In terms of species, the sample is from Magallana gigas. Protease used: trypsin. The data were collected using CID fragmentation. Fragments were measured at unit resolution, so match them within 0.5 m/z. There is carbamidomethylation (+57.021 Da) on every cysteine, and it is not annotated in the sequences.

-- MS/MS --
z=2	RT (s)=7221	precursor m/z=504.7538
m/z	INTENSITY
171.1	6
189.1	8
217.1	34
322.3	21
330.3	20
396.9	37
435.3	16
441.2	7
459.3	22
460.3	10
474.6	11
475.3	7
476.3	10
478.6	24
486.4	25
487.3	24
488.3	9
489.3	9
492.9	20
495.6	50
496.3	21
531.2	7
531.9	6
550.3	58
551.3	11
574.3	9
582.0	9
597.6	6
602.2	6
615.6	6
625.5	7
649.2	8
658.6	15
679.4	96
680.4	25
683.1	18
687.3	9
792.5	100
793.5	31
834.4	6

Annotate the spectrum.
{"y2": 322.3, "y3": 435.3, "y4": 550.3, "y5": 679.4, "y6": 792.5, "y6++": 396.9, "b2": 217.1, "b3": 330.3, "b4": 459.3, "b5": 574.3, "b6": 687.3, "b7": 834.4, "b4-H2O": 441.2, "a2": 189.1, "parent-H2O++": 495.6, "y4 iso1": 551.3, "y5 iso1": 680.4, "y6 iso1": 793.5}

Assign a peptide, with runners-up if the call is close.
TDIEDLFR
P(correct): 0.99

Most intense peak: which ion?
m/z 792.5 is identified as y6, representing the last 6 residues (IEDLFR), charge 1+.